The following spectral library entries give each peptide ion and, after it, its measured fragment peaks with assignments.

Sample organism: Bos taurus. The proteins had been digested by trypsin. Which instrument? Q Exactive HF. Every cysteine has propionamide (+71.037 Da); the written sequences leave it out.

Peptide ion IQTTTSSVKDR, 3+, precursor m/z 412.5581
86.097 100 immonium L/I
101.071 7 immonium Q
102.055 7
104.053 4
110.071 22
112.087 4 immonium R-NH3
120.081 4
129.102 40
130.086 12
131.118 12
136.076 9
147.113 27
157.097 4
158.093 5 y1-NH3
169.133 4
171.077 4 int. TS-H2O
175.120 33 y1
183.113 5
183.149 4
185.092 4 int. TT-H2O
187.108 3 int. SV
189.086 4 int. TS
201.123 4
203.102 6 int. TT
209.103 4
212.967 10
225.123 5 b2-NH3
240.133 5
242.150 7 b2
251.148 4
266.120 4
289.163 6
304.161 4
326.150 5
341.191 5
345.187 4
346.188 5 y6++
362.662 14
368.215 8
369.232 20
375.684 8
380.190 10
396.715 9 y7++
403.192 5
403.684 4
403.737 6
409.182 6
418.240 7 y3
428.262 4
447.238 6 y8++
449.205 5
491.220 4
497.760 12 y9++
498.783 6
544.273 6
552.784 9 y10-H2O++
553.278 17 y10-NH3++
563.250 5
604.336 5 y5
686.317 7
691.371 10 y6
692.362 3
792.418 11 y7
893.472 4 y8
Est. probability: 99%

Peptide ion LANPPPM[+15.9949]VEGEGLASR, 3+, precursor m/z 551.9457
120.081 44
129.102 70
130.086 22
136.076 45
143.117 9
144.080 20
147.059 17
147.113 58
157.133 51 a2
159.091 11
171.112 14
171.149 11
173.128 17
175.119 43 y1
185.128 43 b2
187.071 15
199.107 16
201.123 32
212.976 31
215.139 9
216.134 10
242.149 16 int. GLA
246.182 12
251.148 11
253.095 11
287.428 11
295.666 11
296.193 14
298.104 11
299.170 28 b3
300.105 13
333.188 18 y3
336.177 18 y7-H2O++
369.185 15
411.128 11
423.267 10
493.274 15 b5
501.270 91
503.291 58 y5
510.279 11
532.287 13
542.789 15
543.265 17
557.966 10
589.307 90
597.805 19 y12-CH4SO++
598.299 13
629.808 30 y12++
632.330 14 y6
646.332 21 y13-CH4SO++
655.357 12
663.329 15
678.330 30 y13++
688.368 41
689.357 100 y7
693.304 11
706.325 11
737.356 20 b7
781.405 14
789.429 51
818.402 30 y8
904.482 23
917.447 27
1406.508 10
Est. probability: 99%